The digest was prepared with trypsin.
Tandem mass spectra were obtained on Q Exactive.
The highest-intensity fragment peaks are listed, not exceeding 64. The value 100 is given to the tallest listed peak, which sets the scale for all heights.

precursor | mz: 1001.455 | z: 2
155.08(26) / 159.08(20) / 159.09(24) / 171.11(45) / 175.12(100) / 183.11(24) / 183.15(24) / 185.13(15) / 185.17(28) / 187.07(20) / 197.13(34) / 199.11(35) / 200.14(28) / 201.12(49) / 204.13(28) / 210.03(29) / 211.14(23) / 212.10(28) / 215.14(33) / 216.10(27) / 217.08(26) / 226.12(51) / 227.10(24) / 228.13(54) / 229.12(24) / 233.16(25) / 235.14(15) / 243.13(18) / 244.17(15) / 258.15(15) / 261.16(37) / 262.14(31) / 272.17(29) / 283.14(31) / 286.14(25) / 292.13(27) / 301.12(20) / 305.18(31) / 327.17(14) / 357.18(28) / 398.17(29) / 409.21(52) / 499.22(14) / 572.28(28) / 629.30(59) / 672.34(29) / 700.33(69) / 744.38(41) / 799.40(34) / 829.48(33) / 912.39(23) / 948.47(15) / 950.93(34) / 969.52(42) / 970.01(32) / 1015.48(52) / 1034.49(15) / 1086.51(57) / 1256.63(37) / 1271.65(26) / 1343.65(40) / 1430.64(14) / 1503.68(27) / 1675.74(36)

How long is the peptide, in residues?
Its length is 19 residues.

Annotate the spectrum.
ion	m/z
y2 +DK	262.14
y3 +F	409.21
y4 +Y	572.28
y5 +G	629.30
y6 +A	700.33
y7 +V	799.40
y9 +SE	1015.48
y10 +A	1086.51
y12 +GL	1256.63
y13 +S	1343.65
y13^2	672.34
y14 +C[Carbamidomethyl]	1503.68
y16 +GD	1675.74
y18^2 +PQ	950.93
b2 +TP	199.11
b3 +Q	327.17
b5 +GD	499.22
b15	1430.64
a2	171.11
int(VAG)	228.13
int(SGL)	258.15
int(PQG)	283.14
int(AGY)	292.13
int(EVAG)	357.18
int(PQGD)	398.17

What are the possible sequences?
TPQGDC[Carbamidomethyl]SGLASEVAGYFDK (prob. 0.99)

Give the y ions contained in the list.
y2, y3, y4, y5, y6, y7, y9, y10, y12, y13, y14, y16 and y18.